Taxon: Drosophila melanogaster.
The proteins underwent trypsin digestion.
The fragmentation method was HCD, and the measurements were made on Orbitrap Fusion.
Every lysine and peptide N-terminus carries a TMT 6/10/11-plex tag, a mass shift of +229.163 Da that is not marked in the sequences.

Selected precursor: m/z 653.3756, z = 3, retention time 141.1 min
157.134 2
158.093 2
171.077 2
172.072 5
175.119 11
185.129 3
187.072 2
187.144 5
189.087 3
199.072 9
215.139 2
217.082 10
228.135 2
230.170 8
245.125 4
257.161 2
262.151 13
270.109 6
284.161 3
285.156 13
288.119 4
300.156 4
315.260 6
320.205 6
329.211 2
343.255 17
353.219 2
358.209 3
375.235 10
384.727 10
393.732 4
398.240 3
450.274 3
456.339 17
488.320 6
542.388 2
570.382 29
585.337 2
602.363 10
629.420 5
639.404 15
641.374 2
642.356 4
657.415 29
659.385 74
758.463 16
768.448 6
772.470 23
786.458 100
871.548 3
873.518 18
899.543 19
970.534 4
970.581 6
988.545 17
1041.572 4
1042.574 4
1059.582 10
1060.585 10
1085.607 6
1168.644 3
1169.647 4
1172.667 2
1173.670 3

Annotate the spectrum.
y1 at 175.119, y2 at 262.151, y3 at 375.235, y4 at 488.320, y5 at 602.363, y6 at 659.385, y7 at 772.470, y8 at 873.518, y9 at 988.545, y10 at 1059.582, y11 at 1172.667, b1 at 343.255, b2 at 456.339, b3 at 570.382, b4 at 657.415, b5 at 786.458, b6 at 899.543, b7 at 970.581, b8 at 1085.607, y1-NH3 at 158.093, y2-NH3 at 245.125, y3-NH3 at 358.209, y5-NH3 at 585.337, y6-H2O at 641.374, y6-NH3 at 642.356, y9-H2O at 970.534, y10-H2O at 1041.572, b4-H2O at 639.404, b5-H2O at 768.448, b9-H2O at 1168.644, a1 at 315.260, a3 at 542.388, a4 at 629.420, a5 at 758.463, a6 at 871.548, int. LA-CO at 157.134, int. GN at 172.072, int. LA at 185.129, int. AD at 187.072, int. TL-CO at 187.144, int. SE-CO at 189.087, int. SE-H2O at 199.072, int. TL at 215.139, int. SE at 217.082, int. LN at 228.135, int. ADT-H2O at 270.109, int. LGN at 285.156, int. ADT at 288.119, int. LAD at 300.156, int. LGNL at 398.240, whole tag at 230.170, y10-H2O iso1 at 1042.574, y10 iso1 at 1060.585, b9-H2O iso1 at 1169.647, y11 iso1 at 1173.670

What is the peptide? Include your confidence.
ILNSELADTLGNLLSR
Assignment confidence: 0.99